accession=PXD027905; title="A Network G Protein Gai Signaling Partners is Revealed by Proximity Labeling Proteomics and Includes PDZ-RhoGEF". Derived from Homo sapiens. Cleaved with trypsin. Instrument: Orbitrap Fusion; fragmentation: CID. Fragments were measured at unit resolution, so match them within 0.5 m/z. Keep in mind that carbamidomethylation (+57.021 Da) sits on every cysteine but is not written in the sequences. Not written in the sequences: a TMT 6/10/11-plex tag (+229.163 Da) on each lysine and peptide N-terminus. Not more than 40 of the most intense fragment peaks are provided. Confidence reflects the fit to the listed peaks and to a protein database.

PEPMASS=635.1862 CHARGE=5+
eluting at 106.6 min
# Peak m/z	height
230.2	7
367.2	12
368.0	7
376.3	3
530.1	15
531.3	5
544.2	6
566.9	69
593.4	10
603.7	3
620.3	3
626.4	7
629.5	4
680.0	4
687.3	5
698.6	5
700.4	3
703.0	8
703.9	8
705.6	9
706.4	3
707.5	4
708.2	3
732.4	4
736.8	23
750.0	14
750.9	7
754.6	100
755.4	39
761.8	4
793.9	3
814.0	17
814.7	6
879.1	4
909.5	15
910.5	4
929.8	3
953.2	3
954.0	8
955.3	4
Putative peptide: NISYSDKEFTIKPLDKK
Probability correct: 99%
Other contenders: none close
Formula: C132[13C]20H248N27[15N]5O39 | Calculated mass: 3170.8929 Da | Error: +0.5 ppm | Explained intensity: 19% | Cleavages seen: 8 of 16 | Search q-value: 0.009 | Source protein: Merlin (NF2, P35240)
Interpreted peaks:
367.2 → y(2)(2+)
376.3 → y(1)
530.1 → y(5)(2+)
593.4 → y(9)(3+)
698.6 → b(8)(2+)
705.6 → b(12)(3+)
707.5 → b(4)
879.1 → b(11)(2+)
909.5 → b(6)
910.5 → b(6) isotope
954.0 → y(10)(2+)